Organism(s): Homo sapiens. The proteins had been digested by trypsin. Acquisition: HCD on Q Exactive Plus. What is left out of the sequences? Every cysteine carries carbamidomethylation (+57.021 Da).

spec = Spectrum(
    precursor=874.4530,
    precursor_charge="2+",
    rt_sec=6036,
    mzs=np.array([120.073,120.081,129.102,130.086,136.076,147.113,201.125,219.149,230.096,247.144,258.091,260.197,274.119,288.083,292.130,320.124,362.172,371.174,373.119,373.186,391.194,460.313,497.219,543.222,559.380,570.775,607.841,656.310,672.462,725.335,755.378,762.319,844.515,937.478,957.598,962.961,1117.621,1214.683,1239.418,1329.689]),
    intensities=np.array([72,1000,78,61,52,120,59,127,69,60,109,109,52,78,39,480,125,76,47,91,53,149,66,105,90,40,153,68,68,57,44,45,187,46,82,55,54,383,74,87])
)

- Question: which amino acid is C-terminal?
  Lysine (K).

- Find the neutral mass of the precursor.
  Evaluating 2 × (m/z − 1.00728) gives 1746.891 Da.

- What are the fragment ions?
  147.113 y1 +K, 260.197 y2 +L, 460.313 y4 +SI, 559.380 y5 +V, 672.462 y6 +L, 844.515 y8 +GD, 957.598 y9 +L, 1117.621 y10 +C, 1214.683 y11 +P, 607.841 y11^2, 320.124 b3 +GDF, 129.102 y1-18, 130.086 y1-17, 292.130 a3, 201.125 internal SI, 219.149 internal FV-28, 230.096 internal PC-28, 247.144 internal FV, 258.091 internal PC, 362.172 internal DFV, 371.174 internal PCL, 373.119 internal DPC, 543.222 internal PCLGD, 656.310 internal PCLGDL, 120.081 imm. F

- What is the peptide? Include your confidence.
  GDFVDPCLGDLVSILK - 99%

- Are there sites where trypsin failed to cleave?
  Zero.

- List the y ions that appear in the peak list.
  y1, y2, y4, y5, y6, y8, y9, y10 and y11.